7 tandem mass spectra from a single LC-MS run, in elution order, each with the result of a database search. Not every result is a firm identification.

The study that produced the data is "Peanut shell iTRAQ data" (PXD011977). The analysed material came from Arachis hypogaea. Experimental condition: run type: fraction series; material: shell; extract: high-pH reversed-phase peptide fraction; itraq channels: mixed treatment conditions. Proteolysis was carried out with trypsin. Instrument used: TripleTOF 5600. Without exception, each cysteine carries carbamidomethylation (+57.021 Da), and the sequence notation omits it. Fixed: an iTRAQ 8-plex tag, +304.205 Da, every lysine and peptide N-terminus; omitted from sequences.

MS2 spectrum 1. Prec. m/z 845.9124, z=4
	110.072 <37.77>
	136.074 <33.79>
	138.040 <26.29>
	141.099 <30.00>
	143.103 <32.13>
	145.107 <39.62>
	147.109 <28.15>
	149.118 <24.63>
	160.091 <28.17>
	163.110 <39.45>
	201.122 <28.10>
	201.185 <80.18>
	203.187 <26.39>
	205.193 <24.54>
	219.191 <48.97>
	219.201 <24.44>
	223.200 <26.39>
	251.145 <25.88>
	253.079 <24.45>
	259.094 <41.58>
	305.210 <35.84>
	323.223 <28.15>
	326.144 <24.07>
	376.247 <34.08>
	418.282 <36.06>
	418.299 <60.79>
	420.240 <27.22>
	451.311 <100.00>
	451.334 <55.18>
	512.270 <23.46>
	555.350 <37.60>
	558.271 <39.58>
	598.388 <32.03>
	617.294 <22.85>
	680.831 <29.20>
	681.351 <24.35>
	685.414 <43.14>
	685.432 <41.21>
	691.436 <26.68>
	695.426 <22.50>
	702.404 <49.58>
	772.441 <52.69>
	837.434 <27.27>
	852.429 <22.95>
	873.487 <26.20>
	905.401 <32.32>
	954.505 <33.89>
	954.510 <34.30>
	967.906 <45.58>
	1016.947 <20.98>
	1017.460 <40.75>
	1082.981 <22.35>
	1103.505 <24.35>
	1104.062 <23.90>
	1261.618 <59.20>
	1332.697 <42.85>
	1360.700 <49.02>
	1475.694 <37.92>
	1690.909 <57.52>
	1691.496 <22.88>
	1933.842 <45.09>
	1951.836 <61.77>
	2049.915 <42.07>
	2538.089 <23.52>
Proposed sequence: LHFHDCFVN[Deamidated]GCDGSVLLDDTSSFK via the M+1 peak (moderate, 75%); else LHFHDCFVNGCDGSVLLDDTSSFK via the M+2 peak (very low, 15%)
The extra dalton could be deamidation or an isotope peak.
Neutral mass: 3379.620 Da (M+1 peak)
Fragment annotation under the best match:
110.072,imm H
305.210,tag ion
418.299,b(1)+
420.240,b(4)++
451.311,y(1)+
555.350,b(2)+
598.388,y(2)+
680.831,b(8)++
685.414,y(3)+
772.441,y(4)+
873.487,y(5)+
954.510,b(5)+
967.906,b(14)-NH3++
1016.947,b(15)-H2O++
1017.460,b(15)-NH3++
1261.618,b(7)+
1360.700,b(8)+
1475.694,b(9)+
1933.842,b(14)-H2O+
1951.836,b(14)+

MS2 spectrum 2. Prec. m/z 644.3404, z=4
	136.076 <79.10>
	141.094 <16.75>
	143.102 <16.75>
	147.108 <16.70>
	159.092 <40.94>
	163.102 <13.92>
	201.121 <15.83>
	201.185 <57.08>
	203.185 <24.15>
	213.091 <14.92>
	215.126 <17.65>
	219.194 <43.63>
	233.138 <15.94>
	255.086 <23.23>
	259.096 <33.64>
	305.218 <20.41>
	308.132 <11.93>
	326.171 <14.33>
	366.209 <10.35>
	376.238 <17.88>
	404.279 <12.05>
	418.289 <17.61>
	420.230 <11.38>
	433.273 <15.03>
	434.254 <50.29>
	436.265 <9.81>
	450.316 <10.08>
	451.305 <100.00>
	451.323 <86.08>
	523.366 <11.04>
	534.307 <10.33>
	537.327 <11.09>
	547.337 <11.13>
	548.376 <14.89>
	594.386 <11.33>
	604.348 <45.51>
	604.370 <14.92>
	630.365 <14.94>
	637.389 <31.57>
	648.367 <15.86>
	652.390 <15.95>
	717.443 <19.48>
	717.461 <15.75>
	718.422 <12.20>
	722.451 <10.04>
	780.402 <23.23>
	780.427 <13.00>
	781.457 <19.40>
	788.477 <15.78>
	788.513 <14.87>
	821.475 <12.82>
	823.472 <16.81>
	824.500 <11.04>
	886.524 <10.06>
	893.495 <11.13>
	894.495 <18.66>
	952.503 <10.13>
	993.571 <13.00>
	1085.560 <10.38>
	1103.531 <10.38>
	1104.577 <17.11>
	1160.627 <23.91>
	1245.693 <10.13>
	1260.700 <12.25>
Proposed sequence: EIGLASNN[Deamidated]IGSYIN[Deamidated]GQWK (very low, 30%); else EIGLASN[Deamidated]NIGSYIN[Deamidated]GQWK (very low, 25%); else EIGLASNN[Deamidated]IGSYINGQ[Deamidated]WK (very low, 15%); else EIGLASN[Deamidated]NIGSYINGQ[Deamidated]WK (very low, 10%); else other (very low, 20%)
Same sequence; the site is what is uncertain.
Neutral mass: 2573.332 Da
Fragment annotation under the best match:
136.076,imm Y
159.092,imm W
434.254,b(1)+
451.323,y(1)+
547.337,b(2)+
604.370,b(3)+
637.389,y(2)+
717.443,b(4)+
788.477,b(5)+
1104.577,b(8)+

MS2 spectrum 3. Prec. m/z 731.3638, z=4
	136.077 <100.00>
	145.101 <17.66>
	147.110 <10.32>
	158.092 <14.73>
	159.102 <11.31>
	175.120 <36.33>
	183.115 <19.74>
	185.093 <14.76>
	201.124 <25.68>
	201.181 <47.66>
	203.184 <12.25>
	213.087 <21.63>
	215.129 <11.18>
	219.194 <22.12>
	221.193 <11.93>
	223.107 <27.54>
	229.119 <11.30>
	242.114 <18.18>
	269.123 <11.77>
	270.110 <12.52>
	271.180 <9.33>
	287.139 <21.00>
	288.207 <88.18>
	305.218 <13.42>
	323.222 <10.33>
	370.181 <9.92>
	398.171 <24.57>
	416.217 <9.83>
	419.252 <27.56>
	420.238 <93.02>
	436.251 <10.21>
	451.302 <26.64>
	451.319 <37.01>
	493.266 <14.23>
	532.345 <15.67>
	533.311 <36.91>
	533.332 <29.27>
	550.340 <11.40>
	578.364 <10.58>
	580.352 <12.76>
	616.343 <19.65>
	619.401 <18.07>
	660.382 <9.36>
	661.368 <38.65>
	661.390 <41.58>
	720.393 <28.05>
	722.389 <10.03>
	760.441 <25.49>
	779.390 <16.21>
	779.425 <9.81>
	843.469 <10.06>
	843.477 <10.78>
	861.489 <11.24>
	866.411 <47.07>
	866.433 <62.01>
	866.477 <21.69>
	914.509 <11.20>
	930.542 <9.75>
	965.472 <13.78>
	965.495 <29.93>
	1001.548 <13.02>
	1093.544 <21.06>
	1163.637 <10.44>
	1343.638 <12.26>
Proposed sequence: N[Deamidated]LQVTASYPDGQSYQVSYNVDLR (high, 90%); else NLQ[Deamidated]VTASYPDGQSYQVSYNVDLR (very low, 5%)
Same sequence; the site is what is uncertain.
Mods: deamidation on N1; Matched intensity: 50%; Neutral mass: 2921.426 Da
Fragment annotation under the best match:
136.077,imm Y
158.092,y(1)-NH3+
175.120,y(1)+
185.093,internal PD-CO
201.124,internal VT
213.087,internal PD
229.119,internal DL
270.110,internal PDG
271.180,y(2)-NH3+
288.207,y(2)+
420.238,b(1)+
533.332,b(2)+
616.343,y(5)+
661.390,b(3)+
760.441,b(4)+
779.390,y(6)+
843.477,b(5)-H2O+
861.489,b(5)+
866.433,y(7)+
914.509,b(6)-H2O+
965.495,y(8)+
1001.548,b(7)-H2O+
1093.544,y(9)+
1343.638,y(11)+

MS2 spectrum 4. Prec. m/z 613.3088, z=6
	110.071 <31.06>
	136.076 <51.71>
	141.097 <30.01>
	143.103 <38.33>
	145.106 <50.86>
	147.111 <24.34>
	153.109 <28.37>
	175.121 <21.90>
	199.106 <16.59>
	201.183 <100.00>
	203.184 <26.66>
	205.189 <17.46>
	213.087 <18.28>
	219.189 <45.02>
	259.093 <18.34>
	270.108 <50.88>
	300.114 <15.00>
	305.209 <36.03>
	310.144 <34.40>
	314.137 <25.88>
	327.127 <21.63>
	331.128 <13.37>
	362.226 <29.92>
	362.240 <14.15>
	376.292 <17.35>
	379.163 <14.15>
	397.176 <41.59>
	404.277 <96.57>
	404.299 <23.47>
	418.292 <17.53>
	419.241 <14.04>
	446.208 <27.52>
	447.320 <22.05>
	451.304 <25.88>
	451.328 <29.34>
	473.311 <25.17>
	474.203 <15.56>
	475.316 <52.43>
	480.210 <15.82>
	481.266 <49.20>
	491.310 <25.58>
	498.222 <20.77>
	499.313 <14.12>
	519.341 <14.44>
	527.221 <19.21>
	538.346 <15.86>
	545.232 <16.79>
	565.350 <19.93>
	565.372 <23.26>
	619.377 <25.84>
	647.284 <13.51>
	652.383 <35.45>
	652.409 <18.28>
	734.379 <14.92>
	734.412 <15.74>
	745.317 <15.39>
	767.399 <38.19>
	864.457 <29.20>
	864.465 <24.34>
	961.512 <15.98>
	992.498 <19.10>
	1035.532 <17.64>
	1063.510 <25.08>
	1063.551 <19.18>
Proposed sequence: VSQN[Deamidated]GSNAPGDGFAFFIAPTDTTIPPN[Deamidated]SGGK (moderate, 75%); else VSQNGSN[Deamidated]APGDGFAFFIAPTDTTIPPN[Deamidated]SGGK (very low, 5%); else other (very low, 20%)
Same sequence; the site is what is uncertain.
Neutral mass: 3673.809 Da
Fragment annotation under the best match:
270.108,internal PGD
327.127,internal PGDG
376.292,a(1)+
404.277,b(1)+
473.311,b(2)-H2O+
481.266,y(7)++
491.310,b(2)+
545.232,internal PGDGFA
565.372,y(3)+
619.377,b(3)+
652.383,y(4)+
734.412,b(4)+
864.465,y(6)+
961.512,y(7)+
992.498,b(7)+
1035.532,a(8)+
1063.551,b(8)+

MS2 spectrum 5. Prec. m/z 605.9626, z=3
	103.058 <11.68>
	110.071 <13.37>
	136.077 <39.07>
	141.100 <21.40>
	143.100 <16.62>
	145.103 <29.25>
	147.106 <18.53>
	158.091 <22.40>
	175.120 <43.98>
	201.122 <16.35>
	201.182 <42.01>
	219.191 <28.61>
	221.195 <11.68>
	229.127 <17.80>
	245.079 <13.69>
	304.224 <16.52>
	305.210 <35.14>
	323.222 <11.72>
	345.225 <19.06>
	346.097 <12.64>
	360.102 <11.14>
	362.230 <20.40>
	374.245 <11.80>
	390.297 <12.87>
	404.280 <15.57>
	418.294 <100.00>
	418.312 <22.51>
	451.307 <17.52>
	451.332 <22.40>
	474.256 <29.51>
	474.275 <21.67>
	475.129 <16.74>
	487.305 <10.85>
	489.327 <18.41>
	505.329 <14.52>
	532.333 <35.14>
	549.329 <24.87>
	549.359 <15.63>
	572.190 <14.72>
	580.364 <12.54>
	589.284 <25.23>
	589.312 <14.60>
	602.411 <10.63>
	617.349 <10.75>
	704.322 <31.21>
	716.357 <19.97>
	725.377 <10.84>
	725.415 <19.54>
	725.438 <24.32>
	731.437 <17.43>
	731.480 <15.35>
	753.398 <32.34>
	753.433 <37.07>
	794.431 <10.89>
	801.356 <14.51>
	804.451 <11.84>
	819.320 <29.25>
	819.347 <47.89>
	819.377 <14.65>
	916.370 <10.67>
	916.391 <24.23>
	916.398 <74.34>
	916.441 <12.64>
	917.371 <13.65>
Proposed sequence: LMGFFPN[Deamidated]DDEVAR (very high, 99%)
Mods: deamidation on N7; Matched intensity: 37%; Neutral mass: 1814.866 Da
Fragment annotation:
158.091,y(1)-NH3+
175.120,y(1)+
229.127,y(2)-NH3+
345.225,y(3)+
360.102,internal DDE
390.297,a(1)+
418.294,b(1)+
474.275,y(4)+
475.129,internal N[Deamidated]DDE
549.329,b(2)+
589.284,y(5)+
704.322,y(6)+
725.438,a(4)+
753.433,b(4)+
819.347,y(7)+
916.398,y(8)+

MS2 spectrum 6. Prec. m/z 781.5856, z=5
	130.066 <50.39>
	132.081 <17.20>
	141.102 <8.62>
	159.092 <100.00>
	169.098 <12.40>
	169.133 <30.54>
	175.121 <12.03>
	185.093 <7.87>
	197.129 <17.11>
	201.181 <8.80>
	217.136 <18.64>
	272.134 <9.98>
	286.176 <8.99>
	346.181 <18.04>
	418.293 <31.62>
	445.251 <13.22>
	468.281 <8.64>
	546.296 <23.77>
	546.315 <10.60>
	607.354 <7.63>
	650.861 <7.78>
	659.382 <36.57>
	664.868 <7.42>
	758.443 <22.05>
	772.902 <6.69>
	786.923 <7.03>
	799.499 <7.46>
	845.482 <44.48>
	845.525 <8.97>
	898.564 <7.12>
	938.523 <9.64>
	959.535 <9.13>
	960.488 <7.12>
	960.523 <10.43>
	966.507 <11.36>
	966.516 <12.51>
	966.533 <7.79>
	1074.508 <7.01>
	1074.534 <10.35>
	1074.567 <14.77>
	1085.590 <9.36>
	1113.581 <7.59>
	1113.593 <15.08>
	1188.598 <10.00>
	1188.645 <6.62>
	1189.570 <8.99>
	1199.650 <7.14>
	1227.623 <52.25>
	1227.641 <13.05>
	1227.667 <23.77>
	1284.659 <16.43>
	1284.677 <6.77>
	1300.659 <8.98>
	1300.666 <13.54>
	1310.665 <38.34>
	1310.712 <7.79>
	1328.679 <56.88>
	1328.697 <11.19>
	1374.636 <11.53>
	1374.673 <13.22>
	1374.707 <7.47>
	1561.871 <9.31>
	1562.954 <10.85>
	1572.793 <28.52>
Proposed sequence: YRPSSAFNTPFWTTNSGNPVWNNN[Deamidated]SVLTVGNR via the M+1 peak (low, 45%); else YRPSSAFNTPFWTTN[Deamidated]SGNPVWNNN[Deamidated]SVLTVGNR (very low, 20%); else YRPSSAFNTPFWTTNSGN[Deamidated]PVWNNN[Deamidated]SVLTVGNR (very low, 15%); else other (very low, 20%)
Neutral mass: 3902.892 Da (M+1 peak)
Fragment annotation under the best match:
159.092,imm W
169.133,internal PV-CO
175.121,y(1)+
185.093,internal PS
197.129,internal PV
272.134,y(2)-NH3+
346.181,y(3)+
445.251,y(4)+
468.281,b(1)+
546.296,y(5)+
607.354,b(2)-NH3+
659.382,y(6)+
758.443,y(7)+
786.923,b(11)++
845.482,y(8)+
960.523,y(9)+
966.533,b(6)+
1074.567,y(10)+
1113.593,b(7)+
1188.598,y(11)+
1199.650,a(8)+
1227.641,b(8)+
1310.665,b(9)-H2O+
1328.697,b(9)+
1374.673,y(12)+
1572.793,b(11)+

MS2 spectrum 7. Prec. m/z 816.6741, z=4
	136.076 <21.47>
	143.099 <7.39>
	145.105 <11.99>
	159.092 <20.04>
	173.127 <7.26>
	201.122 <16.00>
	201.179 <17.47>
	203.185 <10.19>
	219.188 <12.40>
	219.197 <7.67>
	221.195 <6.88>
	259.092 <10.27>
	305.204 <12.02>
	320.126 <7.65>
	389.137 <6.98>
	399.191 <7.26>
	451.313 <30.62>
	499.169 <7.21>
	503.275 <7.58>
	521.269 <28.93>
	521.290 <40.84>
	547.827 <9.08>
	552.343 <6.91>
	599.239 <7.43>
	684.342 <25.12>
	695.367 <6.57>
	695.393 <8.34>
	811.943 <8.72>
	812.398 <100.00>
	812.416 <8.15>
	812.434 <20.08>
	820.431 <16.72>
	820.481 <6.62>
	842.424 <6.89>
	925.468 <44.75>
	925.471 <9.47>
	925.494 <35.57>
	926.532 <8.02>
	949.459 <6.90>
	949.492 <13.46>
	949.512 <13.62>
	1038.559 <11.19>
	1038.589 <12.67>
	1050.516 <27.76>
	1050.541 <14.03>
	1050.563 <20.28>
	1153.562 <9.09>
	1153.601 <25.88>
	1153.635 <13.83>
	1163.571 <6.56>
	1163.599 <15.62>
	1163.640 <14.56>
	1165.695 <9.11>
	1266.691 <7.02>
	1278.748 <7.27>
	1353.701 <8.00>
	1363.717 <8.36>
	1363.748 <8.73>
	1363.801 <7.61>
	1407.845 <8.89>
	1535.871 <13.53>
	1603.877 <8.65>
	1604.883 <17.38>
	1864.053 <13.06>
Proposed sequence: TDYQLIDISEDGFVSLLTEN[Ammonia-loss]GNTK (very low, 35%); else TDYQLIDISEDGFVSLLTENGN[Ammonia-loss]TK (very low, 35%); else other (very low, 30%)
Same sequence; the site is what is uncertain.
Neutral mass: 3262.667 Da
Fragment annotation under the best match:
136.076,imm Y
320.126,internal DGF
451.313,y(1)+
503.275,b(2)-H2O+
521.290,b(2)+
684.342,b(3)+
812.416,b(4)+
820.431,y(5)+
925.494,b(5)+
949.492,y(6)+
1038.589,b(6)+
1050.541,y(7)+
1153.601,b(7)+
1163.640,y(8)+
1266.691,b(8)+
1353.701,b(9)+
1363.748,y(10)+